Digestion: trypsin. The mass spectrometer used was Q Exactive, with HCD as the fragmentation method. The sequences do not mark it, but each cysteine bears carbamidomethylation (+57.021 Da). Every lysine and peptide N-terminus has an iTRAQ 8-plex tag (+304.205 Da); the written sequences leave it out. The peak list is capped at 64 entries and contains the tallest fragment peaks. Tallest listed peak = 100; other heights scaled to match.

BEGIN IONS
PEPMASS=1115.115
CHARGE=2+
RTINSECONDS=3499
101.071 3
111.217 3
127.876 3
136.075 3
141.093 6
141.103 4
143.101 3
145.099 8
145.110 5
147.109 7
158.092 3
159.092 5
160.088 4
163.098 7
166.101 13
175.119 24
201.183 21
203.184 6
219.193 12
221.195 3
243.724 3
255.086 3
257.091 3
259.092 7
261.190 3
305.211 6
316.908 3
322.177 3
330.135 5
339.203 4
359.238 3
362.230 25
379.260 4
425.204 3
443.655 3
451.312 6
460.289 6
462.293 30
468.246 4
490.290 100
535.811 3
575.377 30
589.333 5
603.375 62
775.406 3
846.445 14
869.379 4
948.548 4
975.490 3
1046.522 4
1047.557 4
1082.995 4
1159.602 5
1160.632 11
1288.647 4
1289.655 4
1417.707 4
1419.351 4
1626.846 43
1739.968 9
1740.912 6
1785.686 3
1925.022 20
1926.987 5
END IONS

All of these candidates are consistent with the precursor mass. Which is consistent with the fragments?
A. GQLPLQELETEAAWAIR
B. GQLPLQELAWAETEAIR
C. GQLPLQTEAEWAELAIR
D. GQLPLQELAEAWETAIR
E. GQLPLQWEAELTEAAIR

GQLPLQELAEAWETAIR (D). For the b and y ions, the match counts are 9 for A, 11 for B, 7 for C, 14 for D and 7 for E.

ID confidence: confident, 99%
Marked peaks: 101.071 [Q immonium], 158.092 [y1-NH3], 159.092 [W immonium], 175.119 [y1], 305.211 [intact tag], 339.203 [internal QLP], 359.238 [y3], 362.230 [b1], 460.289 [y4], 462.293 [a2], 468.246 [internal PLQE], 490.290 [b2], 575.377 [a3], 589.333 [y5], 603.375 [b3], 775.406 [y6], 846.445 [y7], 975.490 [y8], 1046.522 [y9], 1159.602 [y10], 1288.647 [y11], 1289.655 [y11 isotope], 1626.846 [y14]